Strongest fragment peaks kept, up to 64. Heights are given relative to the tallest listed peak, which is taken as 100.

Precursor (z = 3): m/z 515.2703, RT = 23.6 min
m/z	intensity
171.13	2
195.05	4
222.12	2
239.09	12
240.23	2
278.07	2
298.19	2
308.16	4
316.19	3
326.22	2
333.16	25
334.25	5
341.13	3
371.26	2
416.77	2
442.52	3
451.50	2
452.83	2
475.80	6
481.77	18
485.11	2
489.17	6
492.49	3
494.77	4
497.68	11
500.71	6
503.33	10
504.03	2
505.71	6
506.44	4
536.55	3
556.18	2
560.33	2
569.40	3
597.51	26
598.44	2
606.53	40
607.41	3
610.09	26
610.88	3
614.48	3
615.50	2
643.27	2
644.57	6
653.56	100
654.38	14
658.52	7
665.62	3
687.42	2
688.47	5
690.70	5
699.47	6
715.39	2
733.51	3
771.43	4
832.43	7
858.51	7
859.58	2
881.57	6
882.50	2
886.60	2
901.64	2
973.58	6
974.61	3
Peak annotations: y2 +WK 333.16, y7^2+ 451.50, y10^2+ +FAV 610.09, y11^2+ +S 653.56, y12^3+ +H 481.77, b2 +TH 239.09, b3 +S 326.22, b6 +FAV 643.27, b11^2+ 606.53, b12^2+ +W 699.47, b3-H2O 308.16, b11-H2O^2+ 597.51, a3 298.19
Ranked matches:
1) THSFAVPRSVEWK	99%
Mods: none; Chemical formula: C71H106N20O19; Calculated monoisotopic mass: 1542.7943 Da; Cleavages seen: 6 of 12; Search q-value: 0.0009; Protein: Methylthioribose-1-phosphate isomerase (mtnA, O31662); Location: 2-14; Species: Bacillus subtilis

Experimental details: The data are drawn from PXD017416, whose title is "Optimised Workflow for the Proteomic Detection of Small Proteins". The sample is from Bacillus subtilis subsp. subtilis str. 168. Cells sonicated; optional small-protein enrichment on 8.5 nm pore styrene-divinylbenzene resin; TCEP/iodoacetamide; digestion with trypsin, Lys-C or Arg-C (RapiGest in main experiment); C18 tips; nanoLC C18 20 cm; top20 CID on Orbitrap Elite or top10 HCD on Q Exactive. Sample conditions: strain: 168 trp+; material: cells (intracellular proteins); extract: Lys-C digest; method: LTQ Orbitrap Elite, CID. The proteins had been digested by trypsin. The peptide ions were fragmented by CID. Low-resolution MS/MS; allow 0.5 m/z on fragment masses.